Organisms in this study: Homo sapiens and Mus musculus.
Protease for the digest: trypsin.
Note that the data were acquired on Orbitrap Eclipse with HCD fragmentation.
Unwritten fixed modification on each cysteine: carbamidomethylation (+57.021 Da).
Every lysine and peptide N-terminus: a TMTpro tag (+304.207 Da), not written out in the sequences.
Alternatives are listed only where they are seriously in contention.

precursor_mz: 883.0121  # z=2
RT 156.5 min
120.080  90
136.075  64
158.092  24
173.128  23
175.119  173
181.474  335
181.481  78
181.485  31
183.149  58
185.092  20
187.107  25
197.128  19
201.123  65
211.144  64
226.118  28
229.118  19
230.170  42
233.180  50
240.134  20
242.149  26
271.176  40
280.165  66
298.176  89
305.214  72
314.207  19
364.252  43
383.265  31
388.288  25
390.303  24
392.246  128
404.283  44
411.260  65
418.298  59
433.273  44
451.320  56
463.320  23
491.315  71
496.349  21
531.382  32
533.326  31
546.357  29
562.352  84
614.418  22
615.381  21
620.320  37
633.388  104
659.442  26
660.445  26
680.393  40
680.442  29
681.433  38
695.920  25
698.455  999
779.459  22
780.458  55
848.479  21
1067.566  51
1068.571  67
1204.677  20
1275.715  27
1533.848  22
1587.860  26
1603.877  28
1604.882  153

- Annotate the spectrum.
  698.455 = y6; 175.119 = y1; 392.246 = b1; 633.388 = b4; 120.080 = Imm-F; 298.176 = int PLS; 562.352 = b3; 305.214 = whole tag; 491.315 = b2; 1068.571 = b8 13C; 280.165 = int PLS-H2O; 201.123 = int LS; 411.260 = int PLSL; 211.144 = int PL; 183.149 = int PL-CO; 780.458 = b5; 1067.566 = b8; 364.252 = a1; 271.176 = y2-NH3; 681.433 = y6-NH3; 680.442 = y6-H2O; 242.149 = int VAA; 158.092 = y1-NH3; 463.320 = a2; 173.128 = int LS-CO; 615.381 = b4-H2O; 314.207 = int LSL

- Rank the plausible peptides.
  SVAAFTADPLSLLR, very high